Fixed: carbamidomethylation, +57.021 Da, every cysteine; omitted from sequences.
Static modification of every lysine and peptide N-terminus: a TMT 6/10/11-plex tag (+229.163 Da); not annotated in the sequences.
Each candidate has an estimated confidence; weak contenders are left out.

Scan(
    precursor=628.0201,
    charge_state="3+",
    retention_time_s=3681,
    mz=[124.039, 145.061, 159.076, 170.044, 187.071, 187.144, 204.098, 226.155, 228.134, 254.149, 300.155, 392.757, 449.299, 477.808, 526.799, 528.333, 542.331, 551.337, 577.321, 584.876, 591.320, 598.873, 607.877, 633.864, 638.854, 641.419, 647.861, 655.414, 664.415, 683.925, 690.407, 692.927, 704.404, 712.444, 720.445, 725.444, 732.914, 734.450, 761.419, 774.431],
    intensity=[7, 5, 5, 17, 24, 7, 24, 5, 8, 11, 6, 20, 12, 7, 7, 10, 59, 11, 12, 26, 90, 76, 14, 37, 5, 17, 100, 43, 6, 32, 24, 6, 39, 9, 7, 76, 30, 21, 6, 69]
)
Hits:
1. KQS[Phospho]LGELIGTLNA 99%
Formula: C74[13C]8H143N18[15N]2O27P
Precursor error: +0.3 ppm
Matched intensity: 69%
Bonds covered: 6 of 12
Protein's organism: Homo sapiens
Measured neutral mass: 1881.038 Da
Order not fixed by the main ion series: K1-G5, T10-L11, N12-A13
Interpreted peaks:
internal-GT 159.076
y2-NH3 187.071
y2 204.098
internal-LN 228.134
y3-NH3 300.155
b3-H3PO4++ 392.757
b4-H3PO4++ 449.299
b5-H3PO4++ 477.808
b5++ 526.799
b6-H3PO4++ 542.331
b6++ 591.320
b7-H3PO4++ 598.873
b7-H2O++ 638.854
b7++ 647.861
b8-H3PO4++ 655.414
b9-H3PO4++ 683.925
b8++ 704.404
b9++ 732.914
b10-H3PO4++ 734.450
b10-H2O++ 774.431

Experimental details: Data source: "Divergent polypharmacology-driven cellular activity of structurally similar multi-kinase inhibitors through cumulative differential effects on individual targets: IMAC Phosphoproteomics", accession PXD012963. Organism of origin: Homo sapiens. Sample details: strain: NCI-H1155; material: cells; health: lung cancer cell line; dose: 1 µM; time: 3 h; extract: IMAC phosphopeptide enrichment; tmt channels: DMSO vehicle, foretinib, cabozantinib (duplicates each). The proteins were cleaved with trypsin. Tandem mass spectra were obtained on Q Exactive.